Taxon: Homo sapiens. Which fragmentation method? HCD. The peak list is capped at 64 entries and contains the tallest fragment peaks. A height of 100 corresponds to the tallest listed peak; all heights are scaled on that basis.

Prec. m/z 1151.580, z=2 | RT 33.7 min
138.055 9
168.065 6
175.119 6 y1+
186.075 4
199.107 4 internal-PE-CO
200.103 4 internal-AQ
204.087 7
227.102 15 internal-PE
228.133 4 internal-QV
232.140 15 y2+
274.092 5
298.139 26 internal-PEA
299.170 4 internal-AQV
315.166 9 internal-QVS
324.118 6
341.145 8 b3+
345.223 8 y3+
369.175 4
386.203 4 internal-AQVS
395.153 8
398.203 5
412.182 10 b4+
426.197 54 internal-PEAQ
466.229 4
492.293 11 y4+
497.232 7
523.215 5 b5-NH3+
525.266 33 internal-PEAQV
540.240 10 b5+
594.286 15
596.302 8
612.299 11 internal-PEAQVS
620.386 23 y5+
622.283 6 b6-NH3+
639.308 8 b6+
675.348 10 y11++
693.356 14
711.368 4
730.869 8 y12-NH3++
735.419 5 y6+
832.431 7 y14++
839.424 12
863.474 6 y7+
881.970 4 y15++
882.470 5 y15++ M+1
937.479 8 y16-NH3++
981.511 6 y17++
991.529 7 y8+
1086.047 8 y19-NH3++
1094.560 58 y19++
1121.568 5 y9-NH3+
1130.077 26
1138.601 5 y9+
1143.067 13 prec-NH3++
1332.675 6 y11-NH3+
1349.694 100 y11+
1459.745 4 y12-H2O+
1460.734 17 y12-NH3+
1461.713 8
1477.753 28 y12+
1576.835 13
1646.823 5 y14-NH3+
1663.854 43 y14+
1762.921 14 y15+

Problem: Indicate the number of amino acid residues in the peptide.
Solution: Length: 20 residues.

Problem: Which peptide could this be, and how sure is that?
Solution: (carb)-APEAQVSVQPNFQQDKFLGR - 99%

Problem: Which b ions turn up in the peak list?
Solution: b3, b4, b5 and b6.

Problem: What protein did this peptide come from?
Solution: Prostaglandin-H2 D-isomerase (PTGDS, P41222), residues 23 to 42.

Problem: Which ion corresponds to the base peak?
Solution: m/z 1349.694 is assigned as y11+, that is, the last 11 residues (PNFQQDKFLGR), charge 1+.

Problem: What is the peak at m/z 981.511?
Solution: At m/z 981.511: y17++, corresponding to the last 17 residues (AQVSVQPNFQQDKFLGR), charge 2+.